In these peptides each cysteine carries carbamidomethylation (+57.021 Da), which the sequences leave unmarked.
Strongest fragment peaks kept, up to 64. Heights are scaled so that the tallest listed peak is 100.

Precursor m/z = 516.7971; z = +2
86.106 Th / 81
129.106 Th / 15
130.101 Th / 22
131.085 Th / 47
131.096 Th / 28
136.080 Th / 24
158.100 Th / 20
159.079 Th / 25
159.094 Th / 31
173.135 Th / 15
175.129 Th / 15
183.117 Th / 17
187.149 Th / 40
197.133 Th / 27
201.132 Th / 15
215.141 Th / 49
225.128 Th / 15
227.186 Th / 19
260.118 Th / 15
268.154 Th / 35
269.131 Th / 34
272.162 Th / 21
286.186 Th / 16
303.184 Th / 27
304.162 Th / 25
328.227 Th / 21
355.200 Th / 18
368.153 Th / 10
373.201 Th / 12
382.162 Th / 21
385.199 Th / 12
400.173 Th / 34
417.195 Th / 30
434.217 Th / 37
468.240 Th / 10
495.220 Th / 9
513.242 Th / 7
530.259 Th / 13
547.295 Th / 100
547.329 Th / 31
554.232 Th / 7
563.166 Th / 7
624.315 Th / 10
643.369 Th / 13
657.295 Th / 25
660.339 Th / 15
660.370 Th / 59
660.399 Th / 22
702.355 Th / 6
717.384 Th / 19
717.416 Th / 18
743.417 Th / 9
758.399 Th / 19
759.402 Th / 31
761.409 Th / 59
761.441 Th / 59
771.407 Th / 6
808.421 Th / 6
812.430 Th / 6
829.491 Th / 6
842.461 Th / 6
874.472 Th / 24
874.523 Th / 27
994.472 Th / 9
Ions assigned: a2 (131.09), b2 (159.08), b3 (272.16), y2 (303.18), internal LTI (328.23), b4-H2O (355.20), b4 (373.20), y3-NH3 (417.20), y3 (434.22), y4-NH3 (530.26), y4 (547.30), y5-NH3 (643.37), y5 (660.40), y6-H2O (743.42), y6 (761.44), y7 (874.52)
Suggested sequence: SALTILMQR, 99%
Mods: none
Molecular formula: C44H81N13O13S
Backbone bonds with an ion: 6 of 8
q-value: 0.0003
Source protein: Orotidine 5'-phosphate decarboxylase (pyrF, Q9ZN53)
Position in protein: 93-101
Organism: Helicobacter pylori
Measured neutral mass: 1031.580 Da

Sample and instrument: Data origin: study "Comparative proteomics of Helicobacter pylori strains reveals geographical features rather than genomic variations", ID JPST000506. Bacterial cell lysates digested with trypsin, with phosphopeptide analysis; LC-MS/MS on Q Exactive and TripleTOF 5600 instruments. Digested with trypsin.